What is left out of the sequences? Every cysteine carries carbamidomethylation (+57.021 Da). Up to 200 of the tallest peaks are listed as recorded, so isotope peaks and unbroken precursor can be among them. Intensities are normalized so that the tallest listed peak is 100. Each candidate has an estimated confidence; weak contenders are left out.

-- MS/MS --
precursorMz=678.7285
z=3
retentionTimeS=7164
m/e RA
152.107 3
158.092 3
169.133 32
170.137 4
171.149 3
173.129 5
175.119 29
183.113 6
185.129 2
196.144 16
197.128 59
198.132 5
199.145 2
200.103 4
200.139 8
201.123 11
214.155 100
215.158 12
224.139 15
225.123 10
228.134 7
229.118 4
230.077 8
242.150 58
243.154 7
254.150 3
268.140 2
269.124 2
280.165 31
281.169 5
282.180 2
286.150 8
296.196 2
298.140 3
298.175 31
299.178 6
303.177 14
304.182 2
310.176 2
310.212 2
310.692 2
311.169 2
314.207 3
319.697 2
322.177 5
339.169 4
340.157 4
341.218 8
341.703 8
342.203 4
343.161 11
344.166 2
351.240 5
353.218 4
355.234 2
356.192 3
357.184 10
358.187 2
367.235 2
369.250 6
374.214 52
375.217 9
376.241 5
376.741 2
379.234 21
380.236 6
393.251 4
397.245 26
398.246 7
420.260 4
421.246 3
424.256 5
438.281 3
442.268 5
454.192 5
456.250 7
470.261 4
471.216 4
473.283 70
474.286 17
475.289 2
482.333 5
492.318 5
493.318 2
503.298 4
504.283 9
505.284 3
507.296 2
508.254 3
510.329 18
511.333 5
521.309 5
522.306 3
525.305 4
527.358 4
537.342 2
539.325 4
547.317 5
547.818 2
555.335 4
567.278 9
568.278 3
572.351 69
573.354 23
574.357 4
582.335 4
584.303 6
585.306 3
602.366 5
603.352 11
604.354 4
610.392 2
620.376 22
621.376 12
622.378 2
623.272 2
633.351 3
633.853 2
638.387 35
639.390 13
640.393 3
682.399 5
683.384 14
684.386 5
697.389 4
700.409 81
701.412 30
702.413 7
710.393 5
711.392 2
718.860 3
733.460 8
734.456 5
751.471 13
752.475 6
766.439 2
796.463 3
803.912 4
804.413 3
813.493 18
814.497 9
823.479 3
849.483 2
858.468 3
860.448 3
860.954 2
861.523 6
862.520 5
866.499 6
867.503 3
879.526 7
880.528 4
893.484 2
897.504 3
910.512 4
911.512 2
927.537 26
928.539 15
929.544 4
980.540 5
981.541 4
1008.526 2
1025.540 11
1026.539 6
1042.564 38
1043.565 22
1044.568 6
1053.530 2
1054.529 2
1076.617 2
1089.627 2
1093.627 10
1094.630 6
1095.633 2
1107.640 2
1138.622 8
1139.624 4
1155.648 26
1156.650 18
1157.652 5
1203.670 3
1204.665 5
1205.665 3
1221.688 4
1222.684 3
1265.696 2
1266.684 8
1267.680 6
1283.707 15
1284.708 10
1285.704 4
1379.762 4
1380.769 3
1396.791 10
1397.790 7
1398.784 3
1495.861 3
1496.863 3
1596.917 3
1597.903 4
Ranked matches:
- QIPVTVLQLDNLQVVAQR | confident
Modifications: none
Formula: C90H156N26O27
Mass error: +0.2 ppm
Explained intensity: 81%
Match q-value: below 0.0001
Protein's organism: Ruegeria pomeroyi
Observed mass: 2033.164 Da
Assigned peaks: 158.092 = y1-NH3 | 169.133 = internal PV-CO | 170.137 = internal PV-CO iso1 | 171.149 = internal VV-CO | 173.129 = internal VT-CO | 175.119 = y1 | 183.113 = internal VT-H2O | 197.128 = internal PV | 198.132 = internal PV iso1 | 199.145 = internal VV | 200.103 = internal AQ | 200.139 = internal NL-CO | 201.123 = internal VT | 214.155 = a2 | 215.158 = a2 iso1 | 224.139 = b2-H2O | 225.123 = b2-NH3 | 228.134 = internal NL | 229.118 = internal LD | 230.077 = internal DN | 242.150 = b2 | 243.154 = b2 iso1 | 280.165 = internal PVT-H2O | 281.169 = internal PVT-H2O iso1 | 286.150 = y2-NH3 | 296.196 = internal TVL-H2O | 298.175 = internal PVT | 299.178 = internal PVT iso1 | 303.177 = y2 | 304.182 = y2 iso1 | 310.212 = internal IPV | 314.207 = internal TVL | 322.177 = b3-NH3 | 341.218 = internal VLQ | 343.161 = internal LDN | 344.166 = internal LDN iso1 | 355.234 = internal LQL | 356.192 = internal NLQ | 357.184 = y3-NH3 | 358.187 = y3-NH3 iso1 | 374.214 = y3 | 375.217 = y3 iso1 | 397.245 = internal PVTV | 398.246 = internal PVTV iso1 | 420.260 = b4-H2O | 421.246 = b4-NH3 | 442.268 = internal TVLQ | 470.261 = internal LQLD | 471.216 = internal QLDN | 473.283 = y4 | 474.286 = y4 iso1 | 475.289 = y4 iso2 | 510.329 = internal PVTVL | 511.333 = internal PVTVL iso1 | 521.309 = b5-H2O | 572.351 = y5 | 573.354 = y5 iso1 | 574.357 = y5 iso2 | 610.392 = a6 | 620.376 = b6-H2O | 621.376 = b6-H2O iso1 | 622.378 = b6-H2O iso2 | 633.351 = y11-H2O^2 | 633.853 = y11-H2O^2 iso1 | 638.387 = b6 | 639.390 = b6 iso1 | 640.393 = b6 iso2 | 683.384 = y6-NH3 | 684.386 = y6-NH3 iso1 | 700.409 = y6 | 701.412 = y6 iso1 | 702.413 = y6 iso2 | 733.460 = b7-H2O | 751.471 = b7 | 752.475 = b7 iso1 | 796.463 = y7-NH3 | 813.493 = y7 | 814.497 = y7 iso1 | 861.523 = b8-H2O | 862.520 = b8-H2O iso1 | 879.526 = b8 | 880.528 = b8 iso1 | 910.512 = y8-NH3 | 911.512 = y8-NH3 iso1 | 927.537 = y8 | 928.539 = y8 iso1 | 929.544 = y8 iso2 | 1025.540 = y9-NH3 | 1026.539 = y9-NH3 iso1 | 1042.564 = y9 | 1043.565 = y9 iso1 | 1044.568 = y9 iso2 | 1089.627 = b10-H2O | 1107.640 = b10 | 1138.622 = y10-NH3 | 1139.624 = y10-NH3 iso1 | 1155.648 = y10 | 1156.650 = y10 iso1 | 1157.652 = y10 iso2 | 1203.670 = b11-H2O | 1204.665 = b11-NH3 | 1205.665 = b11-NH3 iso1 | 1221.688 = b11 | 1222.684 = b11 iso1 | 1265.696 = y11-H2O | 1266.684 = y11-NH3 | 1267.680 = y11-NH3 iso1 | 1283.707 = y11 | 1284.708 = y11 iso1 | 1285.704 = y11 iso2 | 1379.762 = y12-NH3 | 1380.769 = y12-NH3 iso1 | 1396.791 = y12 | 1397.790 = y12 iso1 | 1398.784 = y12 iso2 | 1495.861 = y13 | 1496.863 = y13 iso1 | 1596.917 = y14

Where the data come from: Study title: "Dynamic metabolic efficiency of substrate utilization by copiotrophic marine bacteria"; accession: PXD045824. Organisms in this study: Alteromonas macleodii and Ruegeria pomeroyi DSS-3. Cleaved with trypsin. The mass spectrometer was Orbitrap Fusion.